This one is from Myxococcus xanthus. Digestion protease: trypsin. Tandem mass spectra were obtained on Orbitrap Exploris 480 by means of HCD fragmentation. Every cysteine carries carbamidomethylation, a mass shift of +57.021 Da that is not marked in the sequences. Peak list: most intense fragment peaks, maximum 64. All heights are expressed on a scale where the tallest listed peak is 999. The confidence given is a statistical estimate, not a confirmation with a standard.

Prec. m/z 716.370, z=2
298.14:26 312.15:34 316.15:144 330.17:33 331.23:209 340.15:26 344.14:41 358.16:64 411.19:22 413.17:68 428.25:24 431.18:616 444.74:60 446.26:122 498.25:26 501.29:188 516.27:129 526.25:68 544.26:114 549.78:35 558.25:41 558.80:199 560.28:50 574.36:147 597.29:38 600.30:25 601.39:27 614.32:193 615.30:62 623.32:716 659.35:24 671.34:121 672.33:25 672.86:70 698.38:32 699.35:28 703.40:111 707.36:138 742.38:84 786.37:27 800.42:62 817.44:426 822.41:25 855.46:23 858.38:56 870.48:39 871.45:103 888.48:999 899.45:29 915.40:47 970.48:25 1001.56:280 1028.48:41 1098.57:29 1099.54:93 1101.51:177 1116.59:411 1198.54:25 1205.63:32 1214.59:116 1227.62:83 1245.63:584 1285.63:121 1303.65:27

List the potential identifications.
SVEDIANEKDLAK
Estimated probability: 99%

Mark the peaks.
  298.14 b3-H2O
  316.15 b3
  331.23 y3
  340.15 internal-EDI-H2O
  344.14 internal-VED
  358.16 internal-EDI
  413.17 b4-H2O
  428.25 y4-H2O
  431.18 b4
  444.74 y8^2
  446.26 y4
  501.29 y9^2
  516.27 a5
  526.25 b5-H2O
  544.26 b5
  558.80 y10^2
  574.36 y5
  597.29 b6-H2O
  614.32 y11-H2O^2
  615.30 b6
  623.32 y11^2
  672.86 y12^2
  703.40 y6
  707.36 precursor-H2O^2
  800.42 y7-NH3
  817.44 y7
  858.38 b8
  870.48 y8-H2O
  871.45 y8-NH3
  888.48 y8
  1001.56 y9
  1098.57 y10-H2O
  1101.51 b10
  1116.59 y10
  1214.59 b11
  1227.62 y11-H2O
  1245.63 y11
  1285.63 b12

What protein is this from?
Transcription termination/antitermination protein NusA (nusA, A0AAE6KRH6), residues 500 to 512.

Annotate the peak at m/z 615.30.
Ion: b6. m/z: 615.30. Corresponds to the first 6 residues (SVEDIA), charge 1+.

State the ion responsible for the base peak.
The annotation at m/z 888.48 is y8, which stands for the last 8 residues (ANEKDLAK), charge 1+.